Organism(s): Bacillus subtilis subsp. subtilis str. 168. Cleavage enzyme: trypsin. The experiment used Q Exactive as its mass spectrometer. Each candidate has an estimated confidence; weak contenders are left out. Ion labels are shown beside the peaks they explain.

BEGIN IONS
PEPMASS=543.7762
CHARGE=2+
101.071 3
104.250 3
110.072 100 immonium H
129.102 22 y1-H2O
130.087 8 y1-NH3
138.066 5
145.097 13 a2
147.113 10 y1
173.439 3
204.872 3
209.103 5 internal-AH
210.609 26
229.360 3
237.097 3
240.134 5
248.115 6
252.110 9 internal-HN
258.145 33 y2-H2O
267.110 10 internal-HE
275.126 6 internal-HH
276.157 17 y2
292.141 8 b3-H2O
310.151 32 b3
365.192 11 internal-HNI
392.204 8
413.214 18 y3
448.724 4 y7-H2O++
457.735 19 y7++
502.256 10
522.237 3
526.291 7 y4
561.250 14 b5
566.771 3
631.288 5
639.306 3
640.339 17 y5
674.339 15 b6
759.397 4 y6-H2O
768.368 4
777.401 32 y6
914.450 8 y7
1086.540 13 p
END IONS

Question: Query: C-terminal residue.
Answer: Residue: lysine (K).

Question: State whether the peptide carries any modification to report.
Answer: The answer is no.

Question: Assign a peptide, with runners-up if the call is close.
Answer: TAHHNIHEK
Confidence in the match: 0.99

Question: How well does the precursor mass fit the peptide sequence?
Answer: Calculated m/z 543.7756 implies an error of +1.1 ppm.

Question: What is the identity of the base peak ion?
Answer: m/z 110.072 is assigned as immonium H, that is, the immonium ion of histidine.

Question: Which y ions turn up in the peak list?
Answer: y1, y2, y3, y4, y5, y6 and y7.

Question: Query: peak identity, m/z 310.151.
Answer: m/z 310.151: b3, the first 3 residues (TAH), charge 1+.